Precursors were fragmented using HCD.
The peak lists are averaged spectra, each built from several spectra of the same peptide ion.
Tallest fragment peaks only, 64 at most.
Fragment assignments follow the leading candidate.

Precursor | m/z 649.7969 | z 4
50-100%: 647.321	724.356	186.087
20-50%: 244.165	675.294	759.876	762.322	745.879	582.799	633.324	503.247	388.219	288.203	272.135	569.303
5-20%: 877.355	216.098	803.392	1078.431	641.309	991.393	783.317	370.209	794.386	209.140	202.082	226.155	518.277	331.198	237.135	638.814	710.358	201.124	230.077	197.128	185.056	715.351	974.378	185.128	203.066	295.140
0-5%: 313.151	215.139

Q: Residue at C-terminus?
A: K (lysine).

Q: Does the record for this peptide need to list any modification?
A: Yes, specifically deamidation on N17 and deamidation on N21.

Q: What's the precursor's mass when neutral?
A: 2595.158 Da, i.e. (m/z − 1.00728) × 4.

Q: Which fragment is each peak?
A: 244.165 = y2 +PK | 331.198 = y3 +S | 388.219 = y4 +G | 503.247 = y5 +N(+0.98) | 675.294 = y7 +GD | 762.322 = y8 +S | 877.355 = y9 +N(+0.98) | 991.393 = y10 +N | 1078.431 = y11 +S | 272.135 = b2 +RD | 518.277 = b9^2 | 582.799 = b10^2 +E | 647.321 = b11^2 +E | 724.356 = b13^2 +PG | 759.876 = b14^2 +A | 803.392 = b15^2 +S | 226.155 = y2-H2O | 370.209 = y4-H2O | 974.378 = y10-NH3 | 715.351 = b13-H2O^2 | 794.386 = b15-H2O^2 | 185.056 = int(N(+0.98)S-H2O) | 202.082 = int(SN) | 203.066 = int(N(+0.98)S) | 216.098 = int(GAS) | 230.077 = int(NN(+0.98)) | 313.151 = int(PGAS)

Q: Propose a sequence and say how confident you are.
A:
  RDVRPPAGWEEPGASNN(+0.98)SGDN(+0.98)GSPK 85%
  RDVRPPAGWEEPGASN(+0.98)NSGDN(+0.98)GSPK 10%
The peaks do not settle the modification site.

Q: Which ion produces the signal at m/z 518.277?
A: At m/z 518.277: b9^2, corresponding to the first 9 residues (RDVRPPAGW), charge 2+.

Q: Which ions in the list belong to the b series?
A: b2, b9, b10, b11, b13, b14 and b15.

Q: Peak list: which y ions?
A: y2, y3, y4, y5, y7, y8, y9, y10 and y11.